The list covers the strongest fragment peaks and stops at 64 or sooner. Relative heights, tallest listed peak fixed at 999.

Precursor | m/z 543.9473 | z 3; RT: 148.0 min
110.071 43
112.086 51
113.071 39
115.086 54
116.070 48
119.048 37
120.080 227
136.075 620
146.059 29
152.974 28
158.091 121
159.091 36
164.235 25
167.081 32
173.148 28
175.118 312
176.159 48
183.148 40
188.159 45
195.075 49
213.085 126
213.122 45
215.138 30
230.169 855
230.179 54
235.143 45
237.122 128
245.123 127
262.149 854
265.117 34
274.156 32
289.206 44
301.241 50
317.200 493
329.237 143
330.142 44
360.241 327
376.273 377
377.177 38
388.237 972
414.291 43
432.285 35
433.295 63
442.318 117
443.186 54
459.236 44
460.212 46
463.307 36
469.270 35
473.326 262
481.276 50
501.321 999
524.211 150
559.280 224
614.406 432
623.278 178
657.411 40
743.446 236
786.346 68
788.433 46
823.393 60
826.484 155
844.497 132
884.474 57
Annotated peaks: 175.118 = y(1) +R; 262.149 = y(2) +S; 377.177 = y(3) +D; 524.211 = y(4) +M[+15.9949]; 623.278 = y(5) +V; 786.346 = y(6) +Y; 317.200 = b(1) +[+229.1629]-S; 388.237 = b(2) +A; 501.321 = b(3) +I; 614.406 = b(4) +I; 743.446 = b(5) +E; 844.497 = b(6) +T; 158.091 = y(1)-17; 245.123 = y(2)-17; 460.212 = y(4)-64; 559.280 = y(5)-64; 823.393 = y(7)-64; 826.484 = b(6)-18; 289.206 = a(1); 360.241 = a(2); 473.326 = a(3); 237.122 = internal-TY-28; 265.117 = internal-TY; 112.086 = Imm-R-17; 136.075 = Imm-Y; 230.169 = intact tag
Shortlist:
1) [+229.1629]-SAIIETYVM[+15.9949]DSR	very high
Molecular formula: C67[13C]4H117N16[15N]O24S
Theoretical neutral mass: 1628.8283 Da
Precursor mass error: -5.0 ppm
Matched intensity: 77%
Neutral mass: 1628.820 Da
Residues the ladder does not order: none

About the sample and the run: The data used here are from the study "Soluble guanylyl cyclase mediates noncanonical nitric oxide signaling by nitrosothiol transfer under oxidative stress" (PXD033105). Organisms in this study: Mus musculus and Rattus norvegicus. Protease for the digest: trypsin. Analysis was carried out on Q Exactive HF.